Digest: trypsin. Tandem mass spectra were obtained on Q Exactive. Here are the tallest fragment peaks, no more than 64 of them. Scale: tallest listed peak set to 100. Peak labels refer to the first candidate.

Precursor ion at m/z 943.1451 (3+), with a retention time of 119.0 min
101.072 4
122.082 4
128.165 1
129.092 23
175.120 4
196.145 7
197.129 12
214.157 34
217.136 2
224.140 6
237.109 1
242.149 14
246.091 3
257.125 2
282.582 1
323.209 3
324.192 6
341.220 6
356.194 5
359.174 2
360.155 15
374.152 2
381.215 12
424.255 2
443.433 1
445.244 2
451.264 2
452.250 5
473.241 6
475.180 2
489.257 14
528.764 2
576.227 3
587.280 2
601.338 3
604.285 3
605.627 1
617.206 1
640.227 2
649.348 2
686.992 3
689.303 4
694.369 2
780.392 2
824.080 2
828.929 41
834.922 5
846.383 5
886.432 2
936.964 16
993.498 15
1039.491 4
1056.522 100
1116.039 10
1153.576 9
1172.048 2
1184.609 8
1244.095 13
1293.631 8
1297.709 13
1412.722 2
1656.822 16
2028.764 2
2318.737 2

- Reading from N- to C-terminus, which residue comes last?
  The residue is arginine (R).

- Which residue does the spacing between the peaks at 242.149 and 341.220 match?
  The separation is 99.071, consistent with valine (V) at residue mass 99.068.

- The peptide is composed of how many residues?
  Its length is 24 residues.

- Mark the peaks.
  [(101.072, "a1"), (175.120, "y1"), (214.157, "a2"), (224.140, "b2-H2O"), (242.149, "b2"), (246.091, "internal NM"), (257.125, "internal GAQ"), (323.209, "b3-H2O"), (324.192, "b3-NH3"), (341.220, "b3"), (356.194, "internal LNQ"), (359.174, "internal NMI"), (360.155, "internal DPF"), (381.215, "b4-NH3"), (451.264, "b5-H2O"), (452.250, "b5-NH3"), (473.241, "internal PFDL"), (475.180, "internal DPFD"), (489.257, "y3"), (528.764, "y8++"), (604.285, "y4"), (649.348, "y10++"), (780.392, "y12++"), (828.929, "y13++"), (846.383, "y6"), (886.432, "y14++"), (936.964, "y15++"), (993.498, "y16++"), (1039.491, "y8-NH3"), (1056.522, "y8"), (1116.039, "y18++"), (1153.576, "b11-H2O"), (1184.609, "y9"), (1244.095, "y21++"), (1293.631, "y22++"), (1297.709, "y10"), (1412.722, "y11"), (1656.822, "y13")]

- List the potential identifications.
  {"QIVGAQNMITDPFDLKPLNQDWQR": "very high, 99%"}